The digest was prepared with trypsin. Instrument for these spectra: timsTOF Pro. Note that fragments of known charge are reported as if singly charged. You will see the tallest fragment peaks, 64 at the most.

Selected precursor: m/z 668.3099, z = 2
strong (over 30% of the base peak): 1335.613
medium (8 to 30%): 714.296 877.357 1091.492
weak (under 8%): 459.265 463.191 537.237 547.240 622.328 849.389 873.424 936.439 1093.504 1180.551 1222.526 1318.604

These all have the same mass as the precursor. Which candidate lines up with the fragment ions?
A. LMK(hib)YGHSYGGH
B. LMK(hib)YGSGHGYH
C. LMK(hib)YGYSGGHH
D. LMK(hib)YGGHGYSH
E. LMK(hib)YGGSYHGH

D.

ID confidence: probable
Fragment matches: 1335.61 prec, 1091.49 y9, 877.36 y8, 714.30 y7, 1222.53 y10, 1093.50 b9, 459.27 b3, 1180.55 b10, 873.42 b7, 463.19 y4, 622.33 b4, 537.24 y9-H2O++